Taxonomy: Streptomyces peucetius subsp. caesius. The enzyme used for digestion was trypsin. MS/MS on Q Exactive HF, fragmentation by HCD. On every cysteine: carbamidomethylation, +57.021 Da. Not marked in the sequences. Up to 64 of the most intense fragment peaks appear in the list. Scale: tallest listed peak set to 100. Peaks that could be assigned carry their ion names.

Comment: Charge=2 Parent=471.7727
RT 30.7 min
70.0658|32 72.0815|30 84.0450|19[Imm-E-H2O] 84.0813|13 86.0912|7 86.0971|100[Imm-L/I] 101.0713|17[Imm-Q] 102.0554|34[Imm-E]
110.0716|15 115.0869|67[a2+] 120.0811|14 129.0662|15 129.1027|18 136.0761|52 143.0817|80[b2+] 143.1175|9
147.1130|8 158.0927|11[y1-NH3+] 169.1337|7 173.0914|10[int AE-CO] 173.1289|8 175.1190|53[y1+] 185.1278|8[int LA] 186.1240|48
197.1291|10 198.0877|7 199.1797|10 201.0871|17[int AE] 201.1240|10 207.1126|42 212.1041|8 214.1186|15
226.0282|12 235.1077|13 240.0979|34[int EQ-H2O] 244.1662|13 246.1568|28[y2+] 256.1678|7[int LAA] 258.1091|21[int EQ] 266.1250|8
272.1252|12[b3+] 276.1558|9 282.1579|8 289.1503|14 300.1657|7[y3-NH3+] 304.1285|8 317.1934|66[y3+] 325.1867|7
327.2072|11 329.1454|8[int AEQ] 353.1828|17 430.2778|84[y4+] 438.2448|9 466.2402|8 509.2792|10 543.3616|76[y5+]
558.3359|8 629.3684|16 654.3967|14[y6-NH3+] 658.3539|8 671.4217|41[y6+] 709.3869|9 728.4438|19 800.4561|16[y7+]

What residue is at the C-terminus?
It is arginine (R).

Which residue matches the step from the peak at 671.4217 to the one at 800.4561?
gap=129.0344; residue=glutamate (E); residue mass=129.0426

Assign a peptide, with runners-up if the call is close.
AAEQLLAAR (confident)